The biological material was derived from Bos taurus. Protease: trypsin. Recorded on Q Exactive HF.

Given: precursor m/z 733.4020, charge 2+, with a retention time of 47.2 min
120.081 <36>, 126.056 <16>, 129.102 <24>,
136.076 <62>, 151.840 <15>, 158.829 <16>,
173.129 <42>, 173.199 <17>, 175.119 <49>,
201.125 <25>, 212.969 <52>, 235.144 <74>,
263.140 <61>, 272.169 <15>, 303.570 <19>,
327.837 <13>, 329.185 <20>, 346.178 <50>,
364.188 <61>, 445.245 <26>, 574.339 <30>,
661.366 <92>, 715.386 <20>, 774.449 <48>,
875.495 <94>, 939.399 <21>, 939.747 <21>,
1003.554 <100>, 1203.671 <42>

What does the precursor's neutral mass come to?
The m/z less the proton mass (1.00728), all multiplied by 2, is 1464.789 Da.

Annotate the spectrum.
1003.554 (y10); 875.495 (y9); 661.366 (y7); 235.144 (a2); 136.076 (immonium Y); 364.188 (b3); 263.140 (b2); 346.178 (b3-H2O); 175.119 (y1); 774.449 (y8); 173.129 (internal VT-CO); 1203.671 (y12); 445.245 (b4-H2O); 201.125 (internal VT); 329.185 (internal TVQ)

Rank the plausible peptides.
YVTVQTISGTGALR, confident

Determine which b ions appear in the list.
b2 and b3.